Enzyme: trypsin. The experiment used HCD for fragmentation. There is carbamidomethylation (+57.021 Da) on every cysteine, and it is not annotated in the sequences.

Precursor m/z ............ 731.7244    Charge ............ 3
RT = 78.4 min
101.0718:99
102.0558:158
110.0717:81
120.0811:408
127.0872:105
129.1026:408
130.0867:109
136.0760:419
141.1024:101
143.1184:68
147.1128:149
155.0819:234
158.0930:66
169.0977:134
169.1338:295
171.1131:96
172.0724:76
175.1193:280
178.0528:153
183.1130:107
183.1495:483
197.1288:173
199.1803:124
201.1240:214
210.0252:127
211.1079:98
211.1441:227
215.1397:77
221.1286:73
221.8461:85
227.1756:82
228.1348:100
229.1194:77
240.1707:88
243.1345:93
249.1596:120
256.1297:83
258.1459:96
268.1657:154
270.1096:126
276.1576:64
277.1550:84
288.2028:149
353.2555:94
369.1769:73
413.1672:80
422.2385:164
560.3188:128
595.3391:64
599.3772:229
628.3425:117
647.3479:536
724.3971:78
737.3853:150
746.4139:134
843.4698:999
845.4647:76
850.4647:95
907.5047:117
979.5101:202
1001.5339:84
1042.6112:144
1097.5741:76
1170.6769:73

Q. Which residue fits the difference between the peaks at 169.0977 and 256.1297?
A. Gap 87.0320: serine (S), residue mass 87.0320.

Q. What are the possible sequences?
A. APSPGDVLLEVNGTPVSGLTNR - secure

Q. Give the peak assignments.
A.
102.06: imm E
141.10: a2
158.09: y1-NH3
169.10: b2
175.12: y1
228.13: a3
256.13: b3
258.15: int. SGL
270.11: int. PGD
369.18: int. PGDV
422.24: y8 2+
560.32: y5
647.35: y6
737.39: b8
746.41: y7
843.47: y8
850.46: b9
979.51: b10
1001.53: y10
1097.57: y11-H2O

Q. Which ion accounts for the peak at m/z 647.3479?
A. The peak at m/z 647.3479 belongs to y6, i.e. the last 6 residues (SGLTNR), charge 1+.

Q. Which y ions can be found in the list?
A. y1, y5, y6, y7, y8 and y10.

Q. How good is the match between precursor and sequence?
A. The error is +3.5 ppm, given a calculated m/z of 731.7218.

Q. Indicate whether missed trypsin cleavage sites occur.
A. No.